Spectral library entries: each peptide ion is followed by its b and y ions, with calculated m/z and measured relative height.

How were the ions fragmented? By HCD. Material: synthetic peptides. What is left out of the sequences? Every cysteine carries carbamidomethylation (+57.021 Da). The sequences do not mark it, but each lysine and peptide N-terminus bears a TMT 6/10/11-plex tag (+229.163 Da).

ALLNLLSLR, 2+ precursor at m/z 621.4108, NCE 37
> 175.119 55 y_1
> 288.203 6 y_2
> 301.207 37 b_1
> 375.235 8 y_3
> 414.291 33 b_2
> 488.319 7 y_4
> 527.375 28 b_3
> 601.403 10 y_5
> 641.418 100 b_4
> 715.446 23 y_6
> 754.502 81 b_5
> 828.530 35 y_7
> 867.586 37 b_6
> 941.614 50 y_8
> 954.619 31 b_7

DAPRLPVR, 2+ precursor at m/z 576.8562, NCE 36
> 175.119 49 y_1
> 335.198 7 b_4^2
> 345.197 29 b_1
> 369.243 4 y_6^2
> 371.240 6 y_3
> 391.740 2 b_5^2
> 404.761 100 y_7^2
> 416.234 10 b_2
> 440.266 2 b_6^2
> 484.324 7 y_4
> 489.800 6 b_7^2
> 669.388 4 b_4
> 737.478 6 y_6
> 782.472 2 b_5
> 808.515 18 y_7
> 978.593 21 b_7

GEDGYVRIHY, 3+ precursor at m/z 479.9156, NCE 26
> 182.081 19 y_1
> 319.140 5 y_2
> 344.200 2 y_5^2
> 416.234 5 b_2
> 425.732 2 y_6^2
> 432.224 1 y_3
> 454.243 21 y_7^2
> 503.761 38 b_7^2
> 511.756 3 y_8^2
> 531.261 26 b_3
> 560.303 51 b_8^2
> 588.283 20 b_4
> 628.833 100 b_9^2
> 687.394 13 y_5
> 751.346 9 b_5
> 850.457 2 y_6

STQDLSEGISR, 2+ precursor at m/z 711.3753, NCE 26
> 175.119 15 y_1
> 262.151 3 y_2
> 317.202 13 b_1
> 418.250 8 b_2
> 432.257 45 y_4
> 546.308 4 b_3
> 561.299 3 y_5
> 648.331 5 y_6
> 661.335 100 b_4
> 761.415 98 y_7
> 774.419 11 b_5
> 861.452 8 b_6
> 876.442 7 y_8
> 990.494 39 b_7
> 1004.501 7 y_9
> 1047.516 14 b_8
> 1105.548 15 y_10
> 1160.600 13 b_9
> 1247.632 17 b_10

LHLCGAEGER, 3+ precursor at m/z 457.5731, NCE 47
> 175.119 34 y_1
> 240.660 13 b_2^2
> 297.202 1 b_3^2
> 304.162 2 y_2
> 343.254 100 b_1
> 361.183 18 y_3
> 405.728 2 b_5^2
> 480.313 42 b_2
> 490.226 4 y_4
> 561.263 3 y_5
> 593.397 2 b_3
> 618.284 8 y_6
> 778.315 5 y_7

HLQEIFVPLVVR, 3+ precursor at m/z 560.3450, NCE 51
> 175.119 28 y_1
> 184.118 6 b_1^2
> 240.660 3 b_2^2
> 274.187 6 y_2
> 292.200 2 y_5^2
> 304.690 25 b_3^2
> 367.229 100 b_1
> 369.211 10 b_4^2
> 373.256 10 y_3
> 480.313 50 b_2
> 486.340 11 y_4
> 583.393 31 y_5
> 608.372 29 b_3
> 682.461 5 y_6
> 737.414 29 b_4
> 829.529 6 y_7
> 850.498 3 b_5

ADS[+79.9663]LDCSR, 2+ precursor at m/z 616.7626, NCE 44
> 175.119 55 y_1
> 262.151 13 y_2
> 301.207 18 b_1
> 416.234 47 b_2
> 422.182 100 y_3
> 537.209 9 y_4
> 650.293 9 y_5
> 811.344 2 b_5

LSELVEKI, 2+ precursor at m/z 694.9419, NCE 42
> 343.254 66 b_1
> 430.286 33 b_2
> 489.360 60 y_2
> 559.329 100 b_3
> 618.402 52 y_3
> 629.395 24 b_7^2
> 672.413 93 b_4
> 717.471 43 y_4
> 771.481 62 b_5
> 830.555 21 y_5
> 900.524 49 b_6
> 959.597 11 y_6
> 1046.630 47 y_7

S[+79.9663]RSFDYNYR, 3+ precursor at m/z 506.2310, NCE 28
> 175.119 35 y_1
> 277.138 30 b_2^2
> 308.148 4 y_4^2
> 320.654 15 b_3^2
> 338.182 13 y_2
> 365.661 3 y_5^2
> 394.189 13 b_4^2
> 397.169 7 b_1
> 439.196 1 y_6^2
> 451.702 74 b_5^2
> 452.225 38 y_3
> 533.234 8 b_6^2
> 560.762 17 y_8^2
> 590.255 23 b_7^2
> 615.289 100 y_4
> 671.787 8 b_8^2
> 730.315 30 y_5
> 877.384 13 y_6
> 964.416 12 y_7

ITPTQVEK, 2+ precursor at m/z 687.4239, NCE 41
> 343.254 100 b_1
> 376.276 70 y_1
> 444.302 68 b_2
> 505.318 50 y_2
> 604.387 33 y_3
> 642.402 11 b_4
> 732.445 18 y_4
> 770.461 19 b_5
> 833.493 15 y_5
> 869.529 12 b_6
> 930.546 85 y_6
> 998.572 13 b_7
> 1031.593 35 y_7

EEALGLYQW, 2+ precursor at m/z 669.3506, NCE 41
> 205.097 5 y_1
> 359.213 8 b_1
> 488.255 24 b_2
> 559.292 35 b_3
> 672.377 26 b_4
> 729.398 100 b_5
> 842.482 25 b_6
> 1005.545 3 b_7

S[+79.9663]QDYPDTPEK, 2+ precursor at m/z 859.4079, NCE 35
> 376.276 64 y_1
> 397.169 22 b_1
> 458.253 1 y_6^2
> 505.318 6 y_2
> 525.227 2 b_2
> 539.785 1 y_7^2
> 602.371 99 y_3
> 640.254 46 b_3
> 703.419 100 y_4
> 803.317 25 b_4
> 818.446 8 y_5
> 915.498 71 y_6
> 1015.397 11 b_6
> 1078.562 35 y_7
> 1193.589 4 y_8
> 1321.647 4 y_9